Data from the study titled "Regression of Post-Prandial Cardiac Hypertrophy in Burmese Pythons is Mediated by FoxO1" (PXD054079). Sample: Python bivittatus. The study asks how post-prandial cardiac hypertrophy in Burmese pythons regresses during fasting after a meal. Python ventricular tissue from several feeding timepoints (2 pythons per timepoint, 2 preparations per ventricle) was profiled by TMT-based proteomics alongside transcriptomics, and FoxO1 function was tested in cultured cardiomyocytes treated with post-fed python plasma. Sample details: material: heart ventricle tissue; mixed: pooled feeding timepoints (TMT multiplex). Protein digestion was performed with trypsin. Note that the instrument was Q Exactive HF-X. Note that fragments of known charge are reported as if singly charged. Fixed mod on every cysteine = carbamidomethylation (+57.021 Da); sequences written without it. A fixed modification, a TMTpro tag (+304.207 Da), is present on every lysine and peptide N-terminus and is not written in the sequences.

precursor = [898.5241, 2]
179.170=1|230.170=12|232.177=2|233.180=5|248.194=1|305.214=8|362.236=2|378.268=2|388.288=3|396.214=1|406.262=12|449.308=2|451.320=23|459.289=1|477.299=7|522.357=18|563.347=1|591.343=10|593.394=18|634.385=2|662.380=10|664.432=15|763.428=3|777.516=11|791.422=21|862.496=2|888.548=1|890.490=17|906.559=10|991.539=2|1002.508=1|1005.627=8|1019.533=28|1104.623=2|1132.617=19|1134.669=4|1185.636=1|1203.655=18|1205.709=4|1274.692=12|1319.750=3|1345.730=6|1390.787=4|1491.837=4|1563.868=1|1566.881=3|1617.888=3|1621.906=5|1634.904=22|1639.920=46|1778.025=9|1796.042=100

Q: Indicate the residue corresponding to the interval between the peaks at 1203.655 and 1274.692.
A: The gap amounts to 71.037; the matching residue is alanine (A) at residue mass 71.037.

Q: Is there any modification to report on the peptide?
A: No, nothing to report.

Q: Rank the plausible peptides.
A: TANAEVELAAAK
ID confidence: high

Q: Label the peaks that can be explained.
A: 1796.042: p | 1019.533: b7 | 451.320: y1 | 791.422: b5 | 1132.617: b8 | 1203.655: b9 | 593.394: y3 | 522.357: y2 | 890.490: b6 | 664.432: y4 | 1274.692: b10 | 406.262: b1 | 777.516: y5 | 906.559: y6 | 662.380: b4 | 591.343: b3 | 1005.627: y7 | 305.214: intact tag | 477.299: b2 | 1345.730: b11 | 1134.669: y8 | 1205.709: y9 | 1390.787: y11 | 763.428: a5 | 1319.750: y10 | 634.385: a4 | 862.496: a6 | 1104.623: a8 | 991.539: a7 | 449.308: a2 | 378.268: a1 | 459.289: b2-H2O | 1002.508: b7-NH3 | 1185.636: b9-H2O | 888.548: y6-H2O | 563.347: a3

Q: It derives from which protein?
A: Laminin subunit beta-2-like (LOC103065111, A0A9F2R7Z9), residues 323 to 334.

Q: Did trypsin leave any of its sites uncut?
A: No missed sites.

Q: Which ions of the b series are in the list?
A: b1, b2, b3, b4, b5, b6, b7, b8, b9, b10 and b11.